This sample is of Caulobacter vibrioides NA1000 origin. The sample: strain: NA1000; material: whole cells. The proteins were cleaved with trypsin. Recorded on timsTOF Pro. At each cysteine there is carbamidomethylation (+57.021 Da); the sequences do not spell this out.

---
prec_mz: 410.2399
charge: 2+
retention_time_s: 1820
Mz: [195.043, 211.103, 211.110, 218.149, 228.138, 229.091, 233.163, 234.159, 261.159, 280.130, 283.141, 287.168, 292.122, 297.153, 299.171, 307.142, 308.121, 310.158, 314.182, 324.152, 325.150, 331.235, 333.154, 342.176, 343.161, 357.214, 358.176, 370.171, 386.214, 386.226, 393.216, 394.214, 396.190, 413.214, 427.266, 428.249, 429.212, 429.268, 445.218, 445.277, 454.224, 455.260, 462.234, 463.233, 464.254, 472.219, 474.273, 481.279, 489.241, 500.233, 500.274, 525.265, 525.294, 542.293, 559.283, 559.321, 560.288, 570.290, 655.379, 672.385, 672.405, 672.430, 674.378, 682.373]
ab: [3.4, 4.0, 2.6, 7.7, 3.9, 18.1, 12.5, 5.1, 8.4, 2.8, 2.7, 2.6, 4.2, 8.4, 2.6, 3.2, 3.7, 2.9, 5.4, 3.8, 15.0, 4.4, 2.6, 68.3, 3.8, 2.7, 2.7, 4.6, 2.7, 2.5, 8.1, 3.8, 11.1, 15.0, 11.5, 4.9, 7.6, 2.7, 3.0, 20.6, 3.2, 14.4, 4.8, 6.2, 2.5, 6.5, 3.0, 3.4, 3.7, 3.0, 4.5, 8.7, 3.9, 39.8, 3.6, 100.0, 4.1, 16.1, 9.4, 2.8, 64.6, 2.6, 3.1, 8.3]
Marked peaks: y2 = 218.149 | y3 = 331.235 | y4 = 445.277 | y5 = 559.321 | y6 = 672.405 | b2 = 261.159 | b4 = 489.241 | y4-H2O = 427.266 | y4-NH3 = 428.249 | y5-NH3 = 542.293 | y6-NH3 = 655.379 | b3-NH3 = 358.176 | b4-NH3 = 472.219 | a2 = 233.163 | internal NIA = 299.171 | internal LNN = 342.176 | internal NNIA = 413.214 | internal LNNI = 455.260
Likeliest peptide: FLNNIAK
Estimated confidence: near certain, 99%
Molecular formula: C38H62N10O10
Calculated monoisotopic mass: 818.4650 Da
Explained intensity: 63%
Bonds covered: 5 of 6
Protein's organism: Caulobacter vibrioides
Measured neutral mass: 818.465 Da
Order not fixed by the main ion series: A6-K7